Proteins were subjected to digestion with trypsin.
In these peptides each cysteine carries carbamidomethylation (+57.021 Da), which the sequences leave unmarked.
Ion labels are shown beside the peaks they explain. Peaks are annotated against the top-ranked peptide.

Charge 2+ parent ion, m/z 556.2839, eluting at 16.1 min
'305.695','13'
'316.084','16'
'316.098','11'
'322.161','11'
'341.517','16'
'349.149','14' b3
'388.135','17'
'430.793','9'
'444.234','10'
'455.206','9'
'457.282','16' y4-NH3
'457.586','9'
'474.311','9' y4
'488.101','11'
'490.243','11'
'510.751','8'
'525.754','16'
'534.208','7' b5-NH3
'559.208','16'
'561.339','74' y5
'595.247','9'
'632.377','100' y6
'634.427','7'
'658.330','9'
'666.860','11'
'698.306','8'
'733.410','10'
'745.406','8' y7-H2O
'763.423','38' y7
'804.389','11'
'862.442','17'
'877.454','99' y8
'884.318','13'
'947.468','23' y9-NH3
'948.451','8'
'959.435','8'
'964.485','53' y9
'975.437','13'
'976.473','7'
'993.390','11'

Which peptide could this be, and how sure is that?
FSNMASSLVR
Match confidence: secure
Other candidates: none

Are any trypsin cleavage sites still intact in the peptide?
No missed sites.

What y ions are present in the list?
y4, y5, y6, y7, y8 and y9.

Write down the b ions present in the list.
b3.